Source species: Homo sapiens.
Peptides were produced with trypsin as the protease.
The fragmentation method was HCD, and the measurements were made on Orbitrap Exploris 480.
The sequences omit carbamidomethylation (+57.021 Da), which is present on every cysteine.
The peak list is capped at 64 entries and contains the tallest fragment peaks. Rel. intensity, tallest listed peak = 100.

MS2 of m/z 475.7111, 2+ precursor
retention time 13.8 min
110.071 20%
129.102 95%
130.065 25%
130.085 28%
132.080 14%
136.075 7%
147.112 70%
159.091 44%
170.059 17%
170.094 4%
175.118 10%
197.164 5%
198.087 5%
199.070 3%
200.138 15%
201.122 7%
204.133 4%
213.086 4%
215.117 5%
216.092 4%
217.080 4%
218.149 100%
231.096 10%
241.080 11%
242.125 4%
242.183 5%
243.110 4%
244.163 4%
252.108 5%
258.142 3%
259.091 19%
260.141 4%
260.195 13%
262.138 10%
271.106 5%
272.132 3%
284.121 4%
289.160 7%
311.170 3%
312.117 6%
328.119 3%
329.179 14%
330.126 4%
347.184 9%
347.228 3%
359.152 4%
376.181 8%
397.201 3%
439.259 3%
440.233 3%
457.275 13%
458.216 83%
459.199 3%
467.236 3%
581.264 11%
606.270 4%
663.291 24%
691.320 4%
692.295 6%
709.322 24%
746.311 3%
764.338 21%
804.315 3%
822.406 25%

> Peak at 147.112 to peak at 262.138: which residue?
Observed 115.026, residue mass 115.027, matched to aspartate (D).

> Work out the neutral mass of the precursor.
949.408 Da, the result of (m/z minus 1.00728) times 2.

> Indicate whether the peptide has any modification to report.
No, nothing to report.

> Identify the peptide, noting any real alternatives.
WTGETNDK
Match probability: 99%

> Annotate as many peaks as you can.
y1 147.112
y2 262.138
y3 376.181
y5 606.270
y6 663.291
y7 764.338
b7 804.315
y1-H2O 129.102
y1-NH3 130.085
y3-NH3 359.152
a2 260.141
imm. W 159.091